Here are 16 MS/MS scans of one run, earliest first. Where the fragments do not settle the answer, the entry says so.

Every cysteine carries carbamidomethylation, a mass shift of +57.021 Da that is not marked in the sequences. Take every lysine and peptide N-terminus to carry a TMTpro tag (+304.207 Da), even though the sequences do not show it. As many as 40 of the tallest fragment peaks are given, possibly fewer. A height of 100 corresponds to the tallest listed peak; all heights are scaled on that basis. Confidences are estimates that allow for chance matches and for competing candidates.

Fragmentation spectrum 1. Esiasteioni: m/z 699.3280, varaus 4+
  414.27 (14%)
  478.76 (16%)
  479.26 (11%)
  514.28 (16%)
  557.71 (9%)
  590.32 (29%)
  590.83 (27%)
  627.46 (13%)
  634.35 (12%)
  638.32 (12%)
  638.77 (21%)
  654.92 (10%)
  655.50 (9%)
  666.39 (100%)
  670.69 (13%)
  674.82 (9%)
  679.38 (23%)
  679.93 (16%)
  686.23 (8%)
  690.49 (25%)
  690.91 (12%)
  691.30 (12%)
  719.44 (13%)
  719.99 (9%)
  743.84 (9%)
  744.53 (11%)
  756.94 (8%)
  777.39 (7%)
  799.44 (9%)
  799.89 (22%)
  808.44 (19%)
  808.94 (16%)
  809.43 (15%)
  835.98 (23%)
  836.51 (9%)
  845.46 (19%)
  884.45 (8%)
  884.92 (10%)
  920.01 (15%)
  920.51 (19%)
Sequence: QGAEHEASQDEEPRLTGGAAGHQD [0.99]
Annotation:
590.32	y12^2+ or y17^3+
690.49	b4
679.38	b10^2+
808.44	b12^2+
478.76	b6^2+
514.28	b7^2+
920.01	y18^2+
414.27	b5^2+
719.44	y14^2+
654.92	y13^2+
743.84	b11^2+
884.45	y17^2+

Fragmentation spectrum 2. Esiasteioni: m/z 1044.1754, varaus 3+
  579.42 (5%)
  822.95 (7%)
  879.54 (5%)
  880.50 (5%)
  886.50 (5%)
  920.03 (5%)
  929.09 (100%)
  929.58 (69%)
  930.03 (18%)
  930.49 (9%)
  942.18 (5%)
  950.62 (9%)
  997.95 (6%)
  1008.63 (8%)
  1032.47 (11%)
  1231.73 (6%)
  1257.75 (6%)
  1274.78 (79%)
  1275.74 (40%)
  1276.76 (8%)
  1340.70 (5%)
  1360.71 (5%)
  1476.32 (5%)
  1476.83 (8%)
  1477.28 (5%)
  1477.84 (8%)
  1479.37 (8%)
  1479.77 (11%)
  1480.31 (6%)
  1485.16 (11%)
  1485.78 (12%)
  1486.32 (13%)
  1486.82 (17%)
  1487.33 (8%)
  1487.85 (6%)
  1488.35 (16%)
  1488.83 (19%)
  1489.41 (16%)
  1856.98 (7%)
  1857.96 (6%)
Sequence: GSYQSSSTEERQPN[Deamidated]HEENSVQK [0.85]
Annotation:
929.09	b14^2+
1274.78	y8
1275.74	y8 M+1
1488.83	a11
1486.82	y10
950.62	y13^2+
1008.63	y6
1856.98	b14
822.95	b12^2+
1231.73	b9
1857.96	b14 M+1
1257.75	y8-NH3
997.95	b15^2+
879.54	y5
920.03	b14-H2O^2+
579.42	y2
1340.70	b21^2+
1360.71	b10

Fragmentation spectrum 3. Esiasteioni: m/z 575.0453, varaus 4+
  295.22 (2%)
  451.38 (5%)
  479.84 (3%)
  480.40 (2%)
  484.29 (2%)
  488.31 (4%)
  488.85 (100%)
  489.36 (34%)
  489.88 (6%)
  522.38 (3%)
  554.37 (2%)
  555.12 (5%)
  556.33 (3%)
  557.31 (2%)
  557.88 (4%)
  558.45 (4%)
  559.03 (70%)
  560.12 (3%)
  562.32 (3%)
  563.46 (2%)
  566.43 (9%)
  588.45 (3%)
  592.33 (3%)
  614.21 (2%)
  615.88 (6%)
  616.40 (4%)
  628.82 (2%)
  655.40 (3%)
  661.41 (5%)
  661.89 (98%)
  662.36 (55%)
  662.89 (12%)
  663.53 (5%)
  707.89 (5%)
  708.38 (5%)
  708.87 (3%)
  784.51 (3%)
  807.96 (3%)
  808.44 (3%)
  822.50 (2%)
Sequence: AHGISSQEN[Deamidated]GQVEVMLHR [0.70]; AHGISSQENGQ[Deamidated]VEVMLHR [0.10]
These differ only in where the modification sits.
Annotation (first sequence):
707.89	b11^2+
784.51	y6
807.96	y14^2+
592.33	y10^2+
655.40	y5

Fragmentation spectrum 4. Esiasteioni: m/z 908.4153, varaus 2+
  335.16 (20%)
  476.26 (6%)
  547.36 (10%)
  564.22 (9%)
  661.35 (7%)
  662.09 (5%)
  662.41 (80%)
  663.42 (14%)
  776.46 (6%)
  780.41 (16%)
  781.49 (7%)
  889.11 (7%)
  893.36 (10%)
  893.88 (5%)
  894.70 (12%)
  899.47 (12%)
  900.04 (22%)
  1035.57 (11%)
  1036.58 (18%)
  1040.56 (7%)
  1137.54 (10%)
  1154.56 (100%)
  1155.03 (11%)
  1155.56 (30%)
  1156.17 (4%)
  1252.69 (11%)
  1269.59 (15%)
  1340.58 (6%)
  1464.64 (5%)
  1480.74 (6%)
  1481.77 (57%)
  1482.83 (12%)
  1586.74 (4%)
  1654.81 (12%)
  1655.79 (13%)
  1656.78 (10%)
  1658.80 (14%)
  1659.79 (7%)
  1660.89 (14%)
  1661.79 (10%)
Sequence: GNAN[Deamidated]NFLSENDCR [0.95]; GNANN[Deamidated]FLSENDCR [0.05]
These differ only in where the modification sits.
Annotation (first sequence):
1154.56	y9
662.41	b4
1481.77	b11
335.16	y2
1036.58	b7
780.41	y6
1269.59	y10
663.42	b4 M+1
1482.83	b11 M+1
899.47	prec-H2O^2+
1252.69	b9
893.36	y7
1137.54	y9-NH3
547.36	b3
564.22	y4
1040.56	y8
781.49	y6 M+1
776.46	b5
1340.58	y11
476.26	b2
1464.64	b11-NH3

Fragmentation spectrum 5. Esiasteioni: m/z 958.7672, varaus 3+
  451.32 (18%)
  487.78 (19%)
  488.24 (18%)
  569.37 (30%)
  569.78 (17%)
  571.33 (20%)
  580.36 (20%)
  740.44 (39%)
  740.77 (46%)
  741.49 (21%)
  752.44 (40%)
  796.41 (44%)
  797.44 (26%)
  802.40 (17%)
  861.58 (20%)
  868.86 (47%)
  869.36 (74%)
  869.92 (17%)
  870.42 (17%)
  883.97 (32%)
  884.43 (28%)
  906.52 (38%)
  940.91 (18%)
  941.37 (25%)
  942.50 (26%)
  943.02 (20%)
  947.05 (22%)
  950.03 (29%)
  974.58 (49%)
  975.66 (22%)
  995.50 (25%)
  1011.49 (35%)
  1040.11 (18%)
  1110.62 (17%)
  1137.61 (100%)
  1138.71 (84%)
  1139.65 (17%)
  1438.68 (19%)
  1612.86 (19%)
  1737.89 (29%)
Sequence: TNPEDIYPSNPTDDDVSSGSSSER selected as M+1 [0.55]
Annotation:
1137.61	b7
1138.71	b7 M+1
869.36	y17^2+
974.58	b6
796.41	y8
569.37	b7^2+
797.44	y8 M+1
941.37	y18-H2O^2+
975.66	b6 M+1
861.58	b5
1438.68	y14
487.78	b6^2+

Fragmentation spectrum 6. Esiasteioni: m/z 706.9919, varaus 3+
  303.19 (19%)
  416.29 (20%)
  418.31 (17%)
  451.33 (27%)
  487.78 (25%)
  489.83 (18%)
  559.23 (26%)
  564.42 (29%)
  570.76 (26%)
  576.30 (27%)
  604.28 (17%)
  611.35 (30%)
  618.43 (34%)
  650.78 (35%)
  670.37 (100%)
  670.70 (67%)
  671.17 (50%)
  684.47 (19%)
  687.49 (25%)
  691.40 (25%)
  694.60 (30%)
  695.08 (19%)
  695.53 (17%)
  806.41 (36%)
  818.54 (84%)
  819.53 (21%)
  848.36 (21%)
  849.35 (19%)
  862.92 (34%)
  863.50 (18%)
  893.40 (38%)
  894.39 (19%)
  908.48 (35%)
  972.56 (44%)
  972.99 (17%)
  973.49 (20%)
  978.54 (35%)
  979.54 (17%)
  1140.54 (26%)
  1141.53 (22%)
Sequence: LEASLCSCSDDCLQR selected as M+1 [0.99]
Annotation:
818.54	b5
972.56	b14^2+
893.40	y7
806.41	y6
908.48	b13^2+
978.54	b6
650.78	y10^2+
618.43	b3
576.30	y4
1140.54	y9
559.23	y4-NH3
570.76	y9^2+
691.40	y5
687.49	b4-H2O
1141.53	y9 M+1
819.53	b5 M+1
416.29	y3
894.39	y7 M+1
303.19	y2
489.83	b6^2+
604.28	b8-H2O^2+
979.54	b6 M+1
418.31	b1

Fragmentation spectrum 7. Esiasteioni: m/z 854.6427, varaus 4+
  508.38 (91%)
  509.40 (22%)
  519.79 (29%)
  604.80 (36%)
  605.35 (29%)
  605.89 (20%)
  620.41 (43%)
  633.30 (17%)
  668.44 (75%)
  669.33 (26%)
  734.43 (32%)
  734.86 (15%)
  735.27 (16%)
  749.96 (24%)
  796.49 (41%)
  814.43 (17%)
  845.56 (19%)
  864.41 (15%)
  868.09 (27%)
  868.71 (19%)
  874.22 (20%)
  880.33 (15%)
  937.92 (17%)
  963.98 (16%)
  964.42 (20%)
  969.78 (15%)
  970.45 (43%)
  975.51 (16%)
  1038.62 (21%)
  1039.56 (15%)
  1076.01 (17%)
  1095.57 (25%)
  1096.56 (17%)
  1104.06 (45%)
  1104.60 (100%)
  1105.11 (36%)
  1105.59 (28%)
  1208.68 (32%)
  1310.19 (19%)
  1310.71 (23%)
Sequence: TDVSGNCGIGDSGYTQCEADNLQCGK selected as M+1 [0.80]; TDVSGNCGIGDSGYTQ[Deamidated]CEADNLQCGK [0.10]
Either deamidation, or the instrument picked a heavier isotope.
Annotation (first sequence):
508.38	y2
668.44	y3
620.41	b3
796.49	y4
1208.68	b9
734.43	b12^2+
519.79	b7^2+
669.33	y3 M+1
1095.57	b8
749.96	y10^2+
509.40	y2 M+1
1038.62	b7
1310.19	b22^2+
1096.56	b8 M+1
864.41	y12^2+
1039.56	b7 M+1

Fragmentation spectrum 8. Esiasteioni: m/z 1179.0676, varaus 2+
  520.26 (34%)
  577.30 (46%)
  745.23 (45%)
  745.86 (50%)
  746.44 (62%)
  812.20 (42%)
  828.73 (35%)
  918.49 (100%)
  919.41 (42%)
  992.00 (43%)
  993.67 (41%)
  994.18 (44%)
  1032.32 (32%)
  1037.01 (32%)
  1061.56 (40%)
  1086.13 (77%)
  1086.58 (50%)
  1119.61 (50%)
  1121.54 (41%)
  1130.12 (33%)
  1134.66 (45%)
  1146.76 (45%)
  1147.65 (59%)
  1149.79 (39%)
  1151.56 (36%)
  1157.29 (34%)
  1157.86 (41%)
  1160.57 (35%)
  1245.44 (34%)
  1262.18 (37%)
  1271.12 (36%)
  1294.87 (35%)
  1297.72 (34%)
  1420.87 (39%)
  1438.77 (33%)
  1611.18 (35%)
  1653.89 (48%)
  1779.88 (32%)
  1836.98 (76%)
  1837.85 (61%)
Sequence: NTPSPFIETFPEDDEASR selected as M+1 [0.60]
Annotation:
918.49	y8
1836.98	y16
1837.85	y16 M+1
577.30	y5
919.41	y8 M+1
1061.56	b7
520.26	b2
1438.77	b10
1779.88	b13

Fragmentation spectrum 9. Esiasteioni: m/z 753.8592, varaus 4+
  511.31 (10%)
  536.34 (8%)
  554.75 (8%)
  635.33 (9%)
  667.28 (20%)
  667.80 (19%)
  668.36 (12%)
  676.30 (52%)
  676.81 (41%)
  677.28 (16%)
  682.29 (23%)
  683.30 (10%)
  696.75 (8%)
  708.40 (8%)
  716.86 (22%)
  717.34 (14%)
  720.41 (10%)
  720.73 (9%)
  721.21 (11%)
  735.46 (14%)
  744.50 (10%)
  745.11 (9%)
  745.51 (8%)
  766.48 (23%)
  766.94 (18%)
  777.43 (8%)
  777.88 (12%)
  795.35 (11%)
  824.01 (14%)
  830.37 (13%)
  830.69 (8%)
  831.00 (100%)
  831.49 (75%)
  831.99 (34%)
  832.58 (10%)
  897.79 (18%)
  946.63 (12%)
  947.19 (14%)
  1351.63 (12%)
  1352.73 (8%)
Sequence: HQPQEFPTYVEPTNDEICEAFR selected as M+1 [0.90]
Annotation:
831.00	b11^2+
676.30	y11^2+
682.29	y5
766.48	b10^2+
716.86	b9^2+
667.28	b3
1351.63	y11
795.35	y6 or b4
683.30	y5 M+1
635.33	b8^2+
1352.73	y11 M+1
536.34	b6^2+

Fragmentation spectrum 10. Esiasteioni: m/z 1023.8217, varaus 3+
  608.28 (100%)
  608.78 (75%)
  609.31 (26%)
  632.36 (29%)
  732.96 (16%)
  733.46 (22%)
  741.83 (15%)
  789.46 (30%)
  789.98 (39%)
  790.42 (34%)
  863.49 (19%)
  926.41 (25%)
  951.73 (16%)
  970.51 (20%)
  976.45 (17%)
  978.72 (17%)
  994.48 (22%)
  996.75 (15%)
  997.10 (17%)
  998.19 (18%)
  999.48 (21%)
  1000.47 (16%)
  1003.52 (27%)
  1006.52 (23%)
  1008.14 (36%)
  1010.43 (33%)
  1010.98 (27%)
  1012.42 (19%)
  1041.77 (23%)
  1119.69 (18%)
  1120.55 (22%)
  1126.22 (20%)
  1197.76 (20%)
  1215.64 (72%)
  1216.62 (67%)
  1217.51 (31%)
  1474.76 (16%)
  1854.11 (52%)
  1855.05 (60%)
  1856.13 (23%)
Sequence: AGQGSLYSLEATLEEPPCN[Deamidated]DPTVCR [0.25]; AGQGSLYSLEATLEEPPCNDPTVCR selected as M+1 [0.15]; AGQ[Deamidated]GSLYSLEATLEEPPCNDPTVCR [0.10]
Annotation (first sequence):
608.78	y10^2+
1855.05	b15 M+1
1854.11	b15
789.46	b13-H2O^2+
632.36	y5
1119.69	y9
976.45	b16^2+
1474.76	y12
732.96	b12-H2O^2+
741.83	b12^2+

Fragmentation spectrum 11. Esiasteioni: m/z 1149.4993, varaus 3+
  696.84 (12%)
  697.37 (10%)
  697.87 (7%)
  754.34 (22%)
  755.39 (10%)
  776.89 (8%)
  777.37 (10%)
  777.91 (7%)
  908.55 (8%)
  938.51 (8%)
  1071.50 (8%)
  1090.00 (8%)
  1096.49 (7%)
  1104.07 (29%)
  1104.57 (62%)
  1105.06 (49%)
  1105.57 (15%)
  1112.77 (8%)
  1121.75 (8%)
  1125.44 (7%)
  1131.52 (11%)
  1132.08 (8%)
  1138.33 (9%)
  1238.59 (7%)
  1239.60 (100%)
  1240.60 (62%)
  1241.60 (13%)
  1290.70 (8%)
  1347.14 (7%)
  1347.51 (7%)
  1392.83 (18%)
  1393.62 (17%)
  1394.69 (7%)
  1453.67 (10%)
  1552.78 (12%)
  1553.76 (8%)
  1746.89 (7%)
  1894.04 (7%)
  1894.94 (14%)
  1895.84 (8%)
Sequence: DDFDNDN[Deamidated]VPDIDDVCPENNAISETDFR [0.20]; DDFDN[Deamidated]DNVPDIDDVCPENNAISETDFR [0.15]; DDFDNDNVPDIDDVCPENN[Deamidated]AISETDFR [0.10]; DDFDNDNVPDIDDVCPEN[Deamidated]NAISETDFR [0.05]
These differ only in where the modification sits.
Annotation (first sequence):
1104.07	y19^2+
754.34	y6
1392.83	y12
1894.94	b14
696.84	y12^2+
1552.78	y13
755.39	y6 M+1
1290.70	b20^2+
938.51	y8
1553.76	y13 M+1
1132.08	b17-H2O^2+
776.89	y13^2+
1895.84	b14 M+1
1347.14	b21^2+

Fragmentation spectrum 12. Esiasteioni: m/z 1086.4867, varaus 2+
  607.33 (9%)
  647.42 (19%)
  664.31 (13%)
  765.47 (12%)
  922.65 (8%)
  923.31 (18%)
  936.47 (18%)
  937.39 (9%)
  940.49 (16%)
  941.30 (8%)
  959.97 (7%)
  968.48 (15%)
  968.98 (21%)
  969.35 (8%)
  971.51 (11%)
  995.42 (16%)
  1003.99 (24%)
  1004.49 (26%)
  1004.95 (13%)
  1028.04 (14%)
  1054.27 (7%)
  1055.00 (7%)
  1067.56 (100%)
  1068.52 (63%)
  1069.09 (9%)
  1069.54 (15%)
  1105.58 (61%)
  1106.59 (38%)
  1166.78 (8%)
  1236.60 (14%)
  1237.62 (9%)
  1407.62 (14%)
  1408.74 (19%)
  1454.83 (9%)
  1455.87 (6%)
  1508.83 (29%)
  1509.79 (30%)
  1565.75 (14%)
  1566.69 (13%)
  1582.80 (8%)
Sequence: QDVCEMPNETGPCLAF [0.90]
Annotation:
1067.56	b6
1068.52	b6 M+1
1105.58	y10
1106.59	y10 M+1
1509.79	b10 M+1
1508.83	b10
647.42	b3
936.47	b5
1565.75	b11
1407.62	b9
1236.60	y11
664.31	y6
1566.69	b11 M+1
765.47	y7
607.33	y5
937.39	b5 M+1
1237.62	y11 M+1

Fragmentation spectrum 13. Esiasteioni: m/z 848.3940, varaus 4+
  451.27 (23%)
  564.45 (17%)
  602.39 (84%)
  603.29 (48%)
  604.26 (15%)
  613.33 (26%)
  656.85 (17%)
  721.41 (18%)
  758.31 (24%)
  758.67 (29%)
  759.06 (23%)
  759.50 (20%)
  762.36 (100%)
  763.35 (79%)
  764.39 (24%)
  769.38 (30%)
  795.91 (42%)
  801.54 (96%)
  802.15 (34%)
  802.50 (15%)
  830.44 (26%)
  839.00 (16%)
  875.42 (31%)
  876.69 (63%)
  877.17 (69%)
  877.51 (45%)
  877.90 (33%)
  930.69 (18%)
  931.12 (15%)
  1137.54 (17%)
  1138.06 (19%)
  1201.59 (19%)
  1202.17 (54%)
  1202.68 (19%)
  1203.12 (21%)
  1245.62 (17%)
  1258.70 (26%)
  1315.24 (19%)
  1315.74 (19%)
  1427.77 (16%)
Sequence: ESTVFEDLSDPAERDN[Deamidated]YELLCPDNTR [0.55]; ESTVFEDLSDPAER[Deamidated]DNYELLCPDNTR [0.20]
These differ only in where the modification sits.
Annotation (first sequence):
762.36	y6
602.39	y5
1202.17	b18^2+
875.42	y7
613.33	b8^2+
1258.70	b19^2+
1315.24	b20^2+
721.41	b4
656.85	b9^2+
1137.54	b17^2+
1427.77	b10

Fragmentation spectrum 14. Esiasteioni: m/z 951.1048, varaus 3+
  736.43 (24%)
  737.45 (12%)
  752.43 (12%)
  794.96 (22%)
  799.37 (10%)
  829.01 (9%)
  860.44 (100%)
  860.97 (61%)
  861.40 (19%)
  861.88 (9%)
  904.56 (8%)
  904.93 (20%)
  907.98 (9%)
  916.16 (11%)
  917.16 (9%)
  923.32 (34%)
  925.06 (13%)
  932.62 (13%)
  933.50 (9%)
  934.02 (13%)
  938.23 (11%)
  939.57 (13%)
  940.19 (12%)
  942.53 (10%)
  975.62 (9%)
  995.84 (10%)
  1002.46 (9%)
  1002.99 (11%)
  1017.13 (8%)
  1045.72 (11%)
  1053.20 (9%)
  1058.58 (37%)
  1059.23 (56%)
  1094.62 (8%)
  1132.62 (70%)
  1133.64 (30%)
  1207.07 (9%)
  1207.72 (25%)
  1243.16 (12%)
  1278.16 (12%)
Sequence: SHCLAEVENDEMPADLPSLAADY [0.90]
Annotation:
860.44	b12^2+
1132.62	y11
1058.58	b16^2+
1133.64	y11 M+1
736.43	y7
794.96	b11^2+
737.45	y7 M+1
1278.16	b21^2+
1207.07	b19^2+
1002.46	b6

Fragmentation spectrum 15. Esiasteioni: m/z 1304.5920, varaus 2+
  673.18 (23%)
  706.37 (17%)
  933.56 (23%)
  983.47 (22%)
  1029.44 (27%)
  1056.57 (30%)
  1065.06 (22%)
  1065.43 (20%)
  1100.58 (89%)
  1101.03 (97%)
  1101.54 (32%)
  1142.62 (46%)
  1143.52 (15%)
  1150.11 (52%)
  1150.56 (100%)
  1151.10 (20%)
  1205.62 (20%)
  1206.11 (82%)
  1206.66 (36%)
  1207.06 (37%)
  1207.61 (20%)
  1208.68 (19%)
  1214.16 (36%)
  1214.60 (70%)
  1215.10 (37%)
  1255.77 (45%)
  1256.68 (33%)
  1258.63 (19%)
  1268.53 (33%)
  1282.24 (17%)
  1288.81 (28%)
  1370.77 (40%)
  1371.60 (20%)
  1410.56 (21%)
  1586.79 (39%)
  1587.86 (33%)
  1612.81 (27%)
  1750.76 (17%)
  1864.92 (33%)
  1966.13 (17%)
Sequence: GNDDHWIIDTDYDTYAVQY [0.99]
Annotation:
1100.58	b16^2+
1150.11	b17^2+
1142.62	b7
1255.77	b8
1370.77	b9
1586.79	b11
1214.16	b18^2+
1587.86	b11 M+1
1256.68	b8 M+1
1864.92	b13
1029.44	b6
983.47	b14^2+
1065.06	b15^2+
1371.60	b9 M+1
706.37	b4
1966.13	b14
1143.52	b7 M+1

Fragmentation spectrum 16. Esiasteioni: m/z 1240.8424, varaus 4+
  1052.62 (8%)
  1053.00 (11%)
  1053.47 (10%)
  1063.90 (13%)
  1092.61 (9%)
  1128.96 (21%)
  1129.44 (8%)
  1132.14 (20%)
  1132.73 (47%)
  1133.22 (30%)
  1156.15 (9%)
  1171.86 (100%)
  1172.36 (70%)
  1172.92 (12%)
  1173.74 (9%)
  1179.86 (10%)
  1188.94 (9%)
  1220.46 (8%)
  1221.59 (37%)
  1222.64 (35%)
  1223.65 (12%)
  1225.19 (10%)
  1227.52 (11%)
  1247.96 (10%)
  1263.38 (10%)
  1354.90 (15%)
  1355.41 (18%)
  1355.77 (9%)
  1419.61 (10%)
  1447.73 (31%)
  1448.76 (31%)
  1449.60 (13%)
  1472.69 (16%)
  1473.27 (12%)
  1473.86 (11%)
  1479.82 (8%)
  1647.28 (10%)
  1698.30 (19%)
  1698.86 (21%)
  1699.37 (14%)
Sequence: DTSEDIEELVEPVAAHGPKIEEEEQEPEPPEPFEYIDD selected as M+1 [0.55]; DTSEDIEELVEPVAAHGPKIEEEEQ[Deamidated]EPEPPEPFEYIDD [0.05]
Either deamidation, or the instrument picked a heavier isotope.
Annotation (first sequence):
1171.86	b26^3+
1132.73	y27^3+
1221.59	y10
1222.64	y10 M+1
1447.73	y12
1448.76	y12 M+1
1128.96	b25^3+
1698.30	y27^2+
1354.90	b31^3+

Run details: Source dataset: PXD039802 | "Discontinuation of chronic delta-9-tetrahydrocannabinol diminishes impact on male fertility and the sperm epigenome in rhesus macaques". The sample was obtained from Macaca mulatta. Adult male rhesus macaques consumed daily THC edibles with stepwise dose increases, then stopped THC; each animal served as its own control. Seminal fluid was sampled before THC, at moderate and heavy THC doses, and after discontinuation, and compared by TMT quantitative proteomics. The sample: run type: fraction series; material: seminal fluid; mixed conditions: pre-THC, moderate THC, heavy THC and post-discontinuation samples plus pooled reference. The protease here was trypsin. Measured on Orbitrap Fusion. Expect fragment mass errors of up to 0.5 m/z.